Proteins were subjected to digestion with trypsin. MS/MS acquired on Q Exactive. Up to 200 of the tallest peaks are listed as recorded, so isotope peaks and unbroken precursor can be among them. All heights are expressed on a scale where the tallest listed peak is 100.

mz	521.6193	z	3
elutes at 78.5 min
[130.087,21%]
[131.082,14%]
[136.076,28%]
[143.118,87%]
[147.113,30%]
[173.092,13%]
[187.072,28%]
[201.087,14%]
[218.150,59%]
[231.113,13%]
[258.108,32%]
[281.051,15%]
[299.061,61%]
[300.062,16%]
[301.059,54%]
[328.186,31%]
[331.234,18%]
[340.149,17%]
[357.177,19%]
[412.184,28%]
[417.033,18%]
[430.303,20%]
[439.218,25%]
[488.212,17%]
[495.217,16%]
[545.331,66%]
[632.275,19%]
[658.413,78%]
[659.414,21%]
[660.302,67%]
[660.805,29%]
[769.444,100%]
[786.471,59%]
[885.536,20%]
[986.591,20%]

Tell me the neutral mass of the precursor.
1561.836 Da, the result of (m/z minus 1.00728) times 3.

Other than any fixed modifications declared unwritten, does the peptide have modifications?
No modifications to list.

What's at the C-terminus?
Lysine (K).

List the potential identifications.
AGEATFTVQLDVLAK
Posterior probability: 0.99

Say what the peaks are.
147.113 [y1+], 218.150 [y2+], 331.234 [y3+], 430.303 [y4+], 545.331 [y5+], 658.413 [y6+], 786.471 [y7+], 885.536 [y8+], 986.591 [y9+], 258.108 [b3+], 130.087 [y1-NH3+], 769.444 [y7-NH3+], 412.184 [b5-H2O+], 660.302 [b7-H2O+], 173.092 [AT internal], 187.072 [GE internal], 201.087 [EA internal], 328.186 [LDV internal], 357.177 [QLD internal], 659.414 [y6+ iso1]

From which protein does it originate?
Myotilin (Myot, Q9JIF9), residues 327 to 341.

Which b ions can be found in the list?
b3.

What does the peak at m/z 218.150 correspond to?
Peak m/z 218.150 -> y2+: the last 2 residues (AK), charge 1+.